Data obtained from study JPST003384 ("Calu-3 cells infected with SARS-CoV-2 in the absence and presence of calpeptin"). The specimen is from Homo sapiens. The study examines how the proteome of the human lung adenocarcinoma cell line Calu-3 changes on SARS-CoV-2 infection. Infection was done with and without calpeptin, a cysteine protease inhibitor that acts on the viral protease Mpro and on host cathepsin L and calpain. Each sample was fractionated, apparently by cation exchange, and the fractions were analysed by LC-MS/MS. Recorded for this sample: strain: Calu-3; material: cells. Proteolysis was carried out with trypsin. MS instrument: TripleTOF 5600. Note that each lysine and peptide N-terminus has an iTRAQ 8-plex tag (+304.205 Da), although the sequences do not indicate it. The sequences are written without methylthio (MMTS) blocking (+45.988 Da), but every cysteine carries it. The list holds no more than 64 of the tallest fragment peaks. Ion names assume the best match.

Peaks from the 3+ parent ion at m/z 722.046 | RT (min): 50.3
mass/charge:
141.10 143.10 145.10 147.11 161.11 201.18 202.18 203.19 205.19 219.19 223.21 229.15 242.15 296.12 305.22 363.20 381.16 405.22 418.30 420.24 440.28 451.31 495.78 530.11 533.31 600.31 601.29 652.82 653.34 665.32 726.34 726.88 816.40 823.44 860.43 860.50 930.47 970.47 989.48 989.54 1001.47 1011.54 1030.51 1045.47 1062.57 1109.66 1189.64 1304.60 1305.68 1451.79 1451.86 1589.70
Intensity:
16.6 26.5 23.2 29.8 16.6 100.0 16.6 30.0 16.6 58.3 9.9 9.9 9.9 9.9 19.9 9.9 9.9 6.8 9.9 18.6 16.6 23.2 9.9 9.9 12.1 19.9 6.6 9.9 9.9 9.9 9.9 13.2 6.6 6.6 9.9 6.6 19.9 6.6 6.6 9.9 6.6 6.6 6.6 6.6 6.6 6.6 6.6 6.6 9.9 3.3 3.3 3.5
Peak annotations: 451.31 y_1 +K, 600.31 y_2 +C, 989.48 y_5 +EFI, 816.40 y_10^2, 420.24 b_1 +D, 533.31 b_2 +I, 652.82 b_8^2, 665.32 y_8-NH3^2, 930.47 b_5-NH3
Match: DIEREDIEFICK
Confidence: 90%
Next best: none
Modifications: only the fixed ones | Elemental formula: C80[13C]14H154N22[15N]2O29S2 | Calculated mass: 2163.1165 Da | Intensity explained: 17% | Bond coverage: 6 of 11 | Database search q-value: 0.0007 | Taxon: Homo sapiens | Order not shown by the fragments: E3-I7, F9-I10